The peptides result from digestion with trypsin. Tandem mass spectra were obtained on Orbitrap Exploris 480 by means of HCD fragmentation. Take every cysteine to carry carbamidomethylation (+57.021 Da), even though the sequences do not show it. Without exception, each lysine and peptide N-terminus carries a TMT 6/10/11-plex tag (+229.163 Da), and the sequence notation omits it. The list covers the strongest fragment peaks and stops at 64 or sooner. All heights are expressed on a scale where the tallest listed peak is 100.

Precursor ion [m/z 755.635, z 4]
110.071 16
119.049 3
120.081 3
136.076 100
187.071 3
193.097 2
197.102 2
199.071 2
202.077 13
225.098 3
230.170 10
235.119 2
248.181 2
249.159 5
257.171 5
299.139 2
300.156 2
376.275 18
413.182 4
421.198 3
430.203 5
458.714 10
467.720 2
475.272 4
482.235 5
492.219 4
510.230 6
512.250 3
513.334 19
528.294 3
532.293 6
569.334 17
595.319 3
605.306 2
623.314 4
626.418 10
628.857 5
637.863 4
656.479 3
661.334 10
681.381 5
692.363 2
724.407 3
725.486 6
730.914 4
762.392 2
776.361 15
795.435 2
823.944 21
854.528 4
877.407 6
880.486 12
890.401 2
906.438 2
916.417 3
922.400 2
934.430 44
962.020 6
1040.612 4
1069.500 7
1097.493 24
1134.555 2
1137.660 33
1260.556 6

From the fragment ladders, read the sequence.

At charge 4+, a precursor m/z of 755.635 gives a neutral mass of 3018.511 Da.

y ions, from the C-terminus, starting at water plus a proton (19.018):
y1 376.275: +357.257 = K(+229.16)
y2 513.334: +137.059 = H
y3 626.418: +113.084 = L/I
y4 725.486: +99.068 = V
y5 854.528: +129.042 = E
y6 1040.612: +186.084 = W
y7 1137.660: +97.048 = P
Last y ion to MH+: 1881.86 = a gap of unknown composition

b series from the N-terminal end, starting value H+ (1.007):
b(n) 475.272: +474.265 = a gap consistent with M + N, after taking off the terminal +229.16
b(n) 532.293: +57.021 = G
b(n) 661.334: +129.041 = E
b(n) 776.361: +115.027 = D
b(n) 877.407: +101.046 = T
b(n) 934.430: +57.023 = G
b(n) 1097.493: +163.063 = Y
b(n) 1260.556: +163.063 = Y

Between the cleavages of b 1260.556 and y 1137.660, by the precursor mass: 622.31 = a gap of unknown composition

What the steps support is <gap 474.265>GEDTGYY<gap 622.31>PWEVLHK; they leave the rest open. I and L are not distinguished.

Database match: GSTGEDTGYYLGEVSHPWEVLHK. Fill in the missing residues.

[+229.1629]-GST accounts for the 474.265 gap (calc. 474.264).
LGEVSH accounts for the 622.31 gap (calc. 622.307).
The peptide's calculated mass is 3018.513 Da.

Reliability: very strong
Peak annotations: 110.07 -> imm(H); 136.08 -> imm(Y); 187.07 -> int GE; 197.10 -> int SH-CO; 225.10 -> int SH; 230.17 -> tag ion; 235.12 -> int HP; 257.17 -> y2++; 300.16 -> int LGE; 376.28 -> y1+; 413.18 -> int PWE; 421.20 -> int HPW; 475.27 -> b3+; 512.25 -> int PWEV; 513.33 -> y2+; 532.29 -> b4+; 569.33 -> y7++; 626.42 -> y3+; 628.86 -> y8-H2O++; 637.86 -> y8++; 661.33 -> b5+; 681.38 -> y9++; 725.49 -> y4+; 730.91 -> y10++; 762.39 -> int PWEVLH; 776.36 -> b6+; 795.44 -> y11++; 823.94 -> y12++; 854.53 -> y5+; 877.41 -> b7+; 880.49 -> y13++; 906.44 -> a8+; 916.42 -> b8-H2O+; 934.43 -> b8+; 962.02 -> y14++; 1040.61 -> y6+; 1069.50 -> a9+; 1097.49 -> b9+; 1137.66 -> y7+; 1260.56 -> b10+